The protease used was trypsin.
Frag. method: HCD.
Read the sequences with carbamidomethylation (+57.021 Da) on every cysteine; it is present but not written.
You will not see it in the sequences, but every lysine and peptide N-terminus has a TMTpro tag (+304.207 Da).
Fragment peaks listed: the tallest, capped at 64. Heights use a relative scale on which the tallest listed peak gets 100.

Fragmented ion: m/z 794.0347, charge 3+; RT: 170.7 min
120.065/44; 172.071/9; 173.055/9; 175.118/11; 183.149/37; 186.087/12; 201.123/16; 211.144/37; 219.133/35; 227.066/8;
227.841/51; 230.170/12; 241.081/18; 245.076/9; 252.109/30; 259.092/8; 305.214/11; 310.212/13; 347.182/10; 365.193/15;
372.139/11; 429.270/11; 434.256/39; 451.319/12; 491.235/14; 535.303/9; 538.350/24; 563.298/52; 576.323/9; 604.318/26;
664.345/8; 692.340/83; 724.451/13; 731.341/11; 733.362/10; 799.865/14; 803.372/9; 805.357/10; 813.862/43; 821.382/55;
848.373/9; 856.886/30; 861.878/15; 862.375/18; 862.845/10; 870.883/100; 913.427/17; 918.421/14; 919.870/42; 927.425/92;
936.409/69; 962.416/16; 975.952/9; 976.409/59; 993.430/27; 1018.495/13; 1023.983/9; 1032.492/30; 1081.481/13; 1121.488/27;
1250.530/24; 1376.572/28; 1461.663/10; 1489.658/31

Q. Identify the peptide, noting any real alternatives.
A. EEEEDGQEGS[Phospho]IHNLPLVT
Confidence: 99%

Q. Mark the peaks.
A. 120.065 -> y1; 173.055 -> int. DG; 183.149 -> int. LP-CO; 186.087 -> int. GQ; 201.123 -> y2-H2O; 211.144 -> int. LP; 219.133 -> y2; 227.066 -> int. ED-H2O; 241.081 -> int. EE-H2O; 245.076 -> int. ED; 252.109 -> int. HN; 259.092 -> int. EE; 305.214 -> whole tag; 310.212 -> int. PLV; 365.193 -> int. IHN; 429.270 -> y4; 434.256 -> b1; 535.303 -> a2; 563.298 -> b2; 664.345 -> a3; 692.340 -> b3; 803.372 -> b4-H2O; 813.862 -> b12-H3PO4^2; 821.382 -> b4; 862.845 -> b12^2; 870.883 -> b13-H3PO4^2; 919.870 -> b13^2; 927.425 -> b14-H3PO4^2; 936.409 -> b5; 975.952 -> b15-H3PO4^2; 976.409 -> b14^2; 993.430 -> b6; 1032.492 -> b16-H3PO4^2; 1081.481 -> b16^2; 1121.488 -> b7; 1250.530 -> b8; 1376.572 -> b10-H3PO4; 1489.658 -> b11-H3PO4

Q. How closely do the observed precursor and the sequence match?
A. The mass error is +0.8 ppm, as the calculated m/z is 794.0341.

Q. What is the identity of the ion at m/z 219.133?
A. That's y2 at m/z 219.133, in other words the last 2 residues (VT), charge 1+.